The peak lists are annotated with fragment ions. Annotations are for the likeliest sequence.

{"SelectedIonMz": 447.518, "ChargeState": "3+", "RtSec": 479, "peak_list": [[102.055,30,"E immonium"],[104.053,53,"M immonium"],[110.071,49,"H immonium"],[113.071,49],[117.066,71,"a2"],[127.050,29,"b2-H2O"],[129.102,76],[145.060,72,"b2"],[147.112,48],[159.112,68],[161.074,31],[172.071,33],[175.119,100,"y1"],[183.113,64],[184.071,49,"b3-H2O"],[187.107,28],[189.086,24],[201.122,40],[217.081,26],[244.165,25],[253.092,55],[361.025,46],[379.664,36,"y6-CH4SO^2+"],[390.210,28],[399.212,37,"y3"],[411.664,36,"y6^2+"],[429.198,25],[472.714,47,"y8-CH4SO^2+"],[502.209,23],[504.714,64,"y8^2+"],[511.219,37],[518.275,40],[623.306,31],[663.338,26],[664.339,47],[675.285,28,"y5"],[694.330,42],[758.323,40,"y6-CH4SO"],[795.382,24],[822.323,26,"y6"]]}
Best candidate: GSGMSVM(ox)EM(ox)SHR (prob. 0.99)
Modifications: oxidation on M7 and oxidation on M9 | Matched intensity: 45% | Bond coverage: 6 of 11 | Measured neutral mass: 1339.532 Da

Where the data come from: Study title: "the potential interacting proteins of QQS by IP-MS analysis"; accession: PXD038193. Taxonomy: Arabidopsis thaliana. Sample conditions: material: anthers; time: flower stage 12-15; genotype: QQS overexpression (35S:QQS-Flag); extract: anti-FLAG immunoprecipitation. The digestion used trypsin. Note that the data were acquired on LTQ with HCD fragmentation.